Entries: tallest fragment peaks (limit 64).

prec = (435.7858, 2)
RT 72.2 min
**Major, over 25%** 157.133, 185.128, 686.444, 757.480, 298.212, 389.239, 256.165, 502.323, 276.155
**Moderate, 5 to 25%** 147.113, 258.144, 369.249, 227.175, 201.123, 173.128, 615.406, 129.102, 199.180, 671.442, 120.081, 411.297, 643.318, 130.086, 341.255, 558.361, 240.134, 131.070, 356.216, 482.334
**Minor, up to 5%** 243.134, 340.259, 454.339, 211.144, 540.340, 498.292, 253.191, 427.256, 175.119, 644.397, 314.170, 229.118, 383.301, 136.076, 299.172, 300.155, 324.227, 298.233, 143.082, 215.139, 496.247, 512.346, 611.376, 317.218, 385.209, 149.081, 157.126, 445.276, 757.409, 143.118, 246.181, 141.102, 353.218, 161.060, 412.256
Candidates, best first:
  LAALLLEK | 0.99
Modifications: none
Error: -1.8 ppm
Matched intensity: 80%
Measured neutral mass: 869.557 Da
Residues whose order the peaks leave open: none
Annotation:
- 147.113: y1
- 276.155: y2
- 389.239: y3
- 502.323: y4
- 615.406: y5
- 686.444: y6
- 757.480: y7
- 185.128: b2
- 256.165: b3
- 369.249: b4
- 482.334: b5
- 129.102: y1-H2O
- 130.086: y1-NH3
- 258.144: y2-H2O
- 157.133: a2
- 341.255: a4
- 454.339: a5
- 143.082: int AA
- 199.180: int LL-CO
- 215.139: int LE-CO
- 227.175: int LL
- 243.134: int LE
- 298.212: int ALL
- 340.259: int LLL
- 356.216: int LLE
- 411.297: int ALLL

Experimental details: This one is from Marchantia polymorpha. The digestion used trypsin. Run on Orbitrap Exploris 480, fragmented with HCD.